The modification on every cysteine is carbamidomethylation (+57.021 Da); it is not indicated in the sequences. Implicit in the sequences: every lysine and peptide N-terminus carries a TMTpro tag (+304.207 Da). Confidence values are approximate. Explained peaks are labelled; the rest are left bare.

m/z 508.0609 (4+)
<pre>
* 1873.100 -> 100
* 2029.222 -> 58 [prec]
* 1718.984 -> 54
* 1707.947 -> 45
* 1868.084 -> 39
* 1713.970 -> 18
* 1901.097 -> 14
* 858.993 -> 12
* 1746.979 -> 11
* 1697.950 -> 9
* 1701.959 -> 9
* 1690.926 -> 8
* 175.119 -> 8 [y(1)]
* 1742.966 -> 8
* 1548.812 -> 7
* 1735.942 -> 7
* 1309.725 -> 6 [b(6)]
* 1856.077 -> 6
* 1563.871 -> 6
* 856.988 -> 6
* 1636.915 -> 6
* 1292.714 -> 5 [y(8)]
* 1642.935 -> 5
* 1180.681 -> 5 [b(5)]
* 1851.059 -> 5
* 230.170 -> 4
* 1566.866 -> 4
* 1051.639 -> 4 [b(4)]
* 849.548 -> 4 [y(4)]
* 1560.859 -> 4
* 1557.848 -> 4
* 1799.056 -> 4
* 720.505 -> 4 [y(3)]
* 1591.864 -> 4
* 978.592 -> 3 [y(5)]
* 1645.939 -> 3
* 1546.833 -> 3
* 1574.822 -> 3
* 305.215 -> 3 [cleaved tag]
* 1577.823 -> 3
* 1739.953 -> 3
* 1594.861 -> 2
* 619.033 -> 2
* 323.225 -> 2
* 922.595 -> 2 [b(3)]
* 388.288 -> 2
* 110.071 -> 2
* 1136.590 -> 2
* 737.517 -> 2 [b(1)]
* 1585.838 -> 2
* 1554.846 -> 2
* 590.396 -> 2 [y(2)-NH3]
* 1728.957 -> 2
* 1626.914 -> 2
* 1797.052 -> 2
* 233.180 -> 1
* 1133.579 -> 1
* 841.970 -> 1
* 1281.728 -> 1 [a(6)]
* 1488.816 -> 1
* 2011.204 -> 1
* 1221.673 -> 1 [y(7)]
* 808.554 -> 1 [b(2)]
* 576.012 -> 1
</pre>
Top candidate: KANEEELKR
Reliability: 90%
Mods: only the fixed ones
Chemical formula: C70[13C]21H156N18[15N]6O26
Theoretical neutral mass: 2028.2149 Da
Backbone bonds with an ion: 7 of 8
Protein: 26S proteasome non-ATPase regulatory subunit 6 (Psmd6, Q6PCT9)
Position in protein: 75-83
Observed mass: 2028.214 Da

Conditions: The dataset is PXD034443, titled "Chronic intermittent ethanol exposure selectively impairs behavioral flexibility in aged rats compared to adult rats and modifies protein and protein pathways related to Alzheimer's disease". The specimen is from Rattus norvegicus. Sample conditions: material: hippocampus; time: young adult (8 weeks old at start); tmt mix: ethanol gavage and water gavage rats; fraction: 5. Proteins were digested with trypsin. Note that the instrument was Q Exactive HF.